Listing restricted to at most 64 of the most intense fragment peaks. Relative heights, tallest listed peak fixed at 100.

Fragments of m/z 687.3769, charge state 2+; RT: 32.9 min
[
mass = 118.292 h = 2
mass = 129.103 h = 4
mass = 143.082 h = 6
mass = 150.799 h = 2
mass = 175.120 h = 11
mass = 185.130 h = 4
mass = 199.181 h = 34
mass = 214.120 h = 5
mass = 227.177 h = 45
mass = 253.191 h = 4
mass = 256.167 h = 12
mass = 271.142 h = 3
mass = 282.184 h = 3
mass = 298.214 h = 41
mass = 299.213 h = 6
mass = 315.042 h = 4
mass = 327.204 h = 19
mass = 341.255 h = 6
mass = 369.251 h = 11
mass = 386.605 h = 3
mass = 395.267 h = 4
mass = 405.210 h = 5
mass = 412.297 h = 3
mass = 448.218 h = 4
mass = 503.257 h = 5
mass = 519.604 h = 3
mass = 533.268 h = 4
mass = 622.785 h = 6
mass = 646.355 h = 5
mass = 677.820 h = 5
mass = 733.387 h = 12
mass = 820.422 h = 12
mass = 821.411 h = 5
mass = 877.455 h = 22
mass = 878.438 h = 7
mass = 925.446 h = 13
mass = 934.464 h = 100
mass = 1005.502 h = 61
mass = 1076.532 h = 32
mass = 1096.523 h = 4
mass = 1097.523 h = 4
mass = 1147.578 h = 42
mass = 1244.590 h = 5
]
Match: LLAAAGGSSLQTQ(+0.98)R (95%)
Mods: deamidation on Q13
Chemical formula: C57H100N18O21
Calculated monoisotopic mass: 1372.7310 Da
Precursor mass error: +6.0 ppm
Explained intensity: 81%
Backbone bonds with an ion: 10 of 13
Species: Homo sapiens
Peak identities:
- 143.082: int(AA)
- 175.120: y1
- 185.130: int(LA)
- 199.181: a2
- 214.120: int(AAA)
- 227.177: b2
- 256.167: int(LAA)
- 271.142: int(AAAG)
- 298.214: b3
- 327.204: int(LAAA)
- 341.255: a4
- 369.251: b4
- 405.210: y3
- 503.257: y10++
- 533.268: y4
- 646.355: y5
- 733.387: y6
- 820.422: y7
- 934.464: y9
- 1005.502: y10
- 1076.532: y11
- 1147.578: y12

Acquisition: Material from Homo sapiens was analysed. Fragment ions were generated by HCD.